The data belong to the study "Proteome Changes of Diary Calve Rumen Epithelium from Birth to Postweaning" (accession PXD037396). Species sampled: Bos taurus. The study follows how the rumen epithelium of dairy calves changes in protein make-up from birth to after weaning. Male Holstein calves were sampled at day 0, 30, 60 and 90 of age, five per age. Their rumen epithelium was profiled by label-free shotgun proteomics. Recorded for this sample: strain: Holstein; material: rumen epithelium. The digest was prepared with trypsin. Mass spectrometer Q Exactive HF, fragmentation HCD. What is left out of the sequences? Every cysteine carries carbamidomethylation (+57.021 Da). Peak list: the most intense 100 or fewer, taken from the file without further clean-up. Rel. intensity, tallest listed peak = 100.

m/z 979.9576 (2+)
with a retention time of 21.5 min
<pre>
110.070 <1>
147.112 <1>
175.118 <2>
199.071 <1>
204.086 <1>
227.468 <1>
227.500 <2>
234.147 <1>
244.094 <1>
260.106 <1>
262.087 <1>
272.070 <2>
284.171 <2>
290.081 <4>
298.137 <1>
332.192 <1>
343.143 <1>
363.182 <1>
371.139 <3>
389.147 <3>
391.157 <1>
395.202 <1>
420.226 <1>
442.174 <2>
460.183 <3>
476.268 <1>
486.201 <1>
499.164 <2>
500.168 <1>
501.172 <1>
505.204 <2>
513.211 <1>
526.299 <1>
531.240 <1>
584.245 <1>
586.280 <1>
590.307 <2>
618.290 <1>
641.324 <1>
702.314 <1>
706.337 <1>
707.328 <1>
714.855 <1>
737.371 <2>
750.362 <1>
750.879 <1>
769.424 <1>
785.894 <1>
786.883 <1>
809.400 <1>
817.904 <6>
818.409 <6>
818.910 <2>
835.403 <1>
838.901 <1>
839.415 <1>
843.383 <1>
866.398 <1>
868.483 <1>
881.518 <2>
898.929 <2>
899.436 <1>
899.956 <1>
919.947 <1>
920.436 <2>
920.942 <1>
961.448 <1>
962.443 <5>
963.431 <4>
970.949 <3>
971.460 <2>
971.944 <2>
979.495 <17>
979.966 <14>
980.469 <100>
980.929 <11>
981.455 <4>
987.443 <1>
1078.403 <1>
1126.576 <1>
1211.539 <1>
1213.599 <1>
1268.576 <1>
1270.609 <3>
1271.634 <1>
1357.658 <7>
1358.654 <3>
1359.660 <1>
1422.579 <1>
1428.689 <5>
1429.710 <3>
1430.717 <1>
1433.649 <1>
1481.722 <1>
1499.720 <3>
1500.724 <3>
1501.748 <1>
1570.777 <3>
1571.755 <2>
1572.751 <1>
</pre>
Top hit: ECVAAASGSEEVKDLEHK [99%]
Mods: only the fixed ones | Molecular formula: C80H131N23O32S | Calculated mass: 1957.9051 Da | Error: -2.3 ppm | Intensity explained: 22% | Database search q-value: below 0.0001 | Protein match: Kinectin 1 (KTN1, A0AAA9SFW6) | Position in protein: 1104-1121 | Organism: Bos taurus
Fragment matches:
| m/z | ion |
|---|---|
| 110.070 | imm. H |
| 147.112 | y1 |
| 260.106 | int CV |
| 262.087 | a2 |
| 272.070 | b2-H2O |
| 284.171 | y2 |
| 290.081 | b2 |
| 371.139 | b3-H2O |
| 389.147 | b3 |
| 395.202 | y3-H2O |
| 442.174 | b4-H2O |
| 460.183 | b4 |
| 513.211 | b5-H2O |
| 526.299 | y4 |
| 584.245 | b6-H2O |
| 641.324 | y5 |
| 706.337 | y13-NH3^2 |
| 714.855 | y13^2 |
| 750.362 | y14^2 |
| 769.424 | y6 |
| 785.894 | y15^2 |
| 868.483 | y7 |
| 970.949 | precursor-H2O^2 |
| 1126.576 | y9 |
| 1213.599 | y10 |
| 1270.609 | y11 |
| 1357.658 | y12 |
| 1358.654 | y12 isotope |
| 1359.660 | y12 2nd isotope |
| 1428.689 | y13 |
| 1433.649 | b14 |
| 1481.722 | y14-H2O |
| 1499.720 | y14 |
| 1500.724 | y14 isotope |
| 1570.777 | y15 |